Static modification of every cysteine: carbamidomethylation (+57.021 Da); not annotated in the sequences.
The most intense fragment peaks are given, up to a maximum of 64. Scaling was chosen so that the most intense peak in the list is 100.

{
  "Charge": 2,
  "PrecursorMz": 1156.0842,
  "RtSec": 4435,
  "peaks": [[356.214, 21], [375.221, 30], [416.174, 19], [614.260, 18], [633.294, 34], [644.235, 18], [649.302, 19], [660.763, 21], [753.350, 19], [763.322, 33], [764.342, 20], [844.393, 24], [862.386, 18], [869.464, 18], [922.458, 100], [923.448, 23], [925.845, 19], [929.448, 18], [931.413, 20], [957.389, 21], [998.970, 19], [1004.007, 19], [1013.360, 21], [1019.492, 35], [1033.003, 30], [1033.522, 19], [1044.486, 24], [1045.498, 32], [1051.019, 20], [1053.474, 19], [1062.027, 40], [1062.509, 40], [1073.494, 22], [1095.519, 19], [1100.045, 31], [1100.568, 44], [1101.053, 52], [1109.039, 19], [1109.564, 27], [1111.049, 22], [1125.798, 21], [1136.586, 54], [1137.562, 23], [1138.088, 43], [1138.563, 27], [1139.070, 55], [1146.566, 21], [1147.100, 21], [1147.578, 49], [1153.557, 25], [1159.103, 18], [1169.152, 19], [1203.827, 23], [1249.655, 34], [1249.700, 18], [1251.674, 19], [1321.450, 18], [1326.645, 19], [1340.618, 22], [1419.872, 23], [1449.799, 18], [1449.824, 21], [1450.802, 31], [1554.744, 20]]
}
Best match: DLGGGTFDVSILTIDDGIFEVK 85%; else something unlisted 15%
Elemental formula: C104H163N23O36
Neutral mass: 2310.154 Da
Stretches of unproven order: D1-D8, S10-I11, T13-I14, D15-F19, E20-K22
Fragment annotation:
mz,ion
375.221,y3
763.322,b8
844.393,b9-H2O
862.386,b9
922.458,y8
931.413,b10-H2O
1033.522,y20-NH3²⁺
1044.486,b11-H2O
1062.509,b11
1136.586,y10
1147.100,prec-H2O²⁺
1147.578,prec-NH3²⁺
1249.655,y11
1449.799,y13
1450.802,y13 13C

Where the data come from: Sample origin: Homo sapiens. Sample conditions: strain: FreeStyle 293-F; material: cells; treatment: biotinylated GCGR antagonist; dose: 1 µM; time: 10 min. Proteolysis: trypsin.